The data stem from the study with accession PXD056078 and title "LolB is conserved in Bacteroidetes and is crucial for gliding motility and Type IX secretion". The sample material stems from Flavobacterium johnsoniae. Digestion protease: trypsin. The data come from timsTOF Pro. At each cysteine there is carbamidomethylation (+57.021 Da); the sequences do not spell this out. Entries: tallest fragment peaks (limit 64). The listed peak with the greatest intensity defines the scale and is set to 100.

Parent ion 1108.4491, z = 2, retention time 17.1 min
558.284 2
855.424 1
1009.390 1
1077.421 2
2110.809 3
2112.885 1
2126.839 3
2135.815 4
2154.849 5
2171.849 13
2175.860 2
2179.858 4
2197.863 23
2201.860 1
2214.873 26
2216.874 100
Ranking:
1) KAEGTAPEAPAAESESTTEASE and an iron(III) ion in place of three protons (+52.911 Da), position not fixed by the fragments	40%
Measured neutral mass: 2214.884 Da
Assignments: 558.28 [b6]; 855.42 [b9]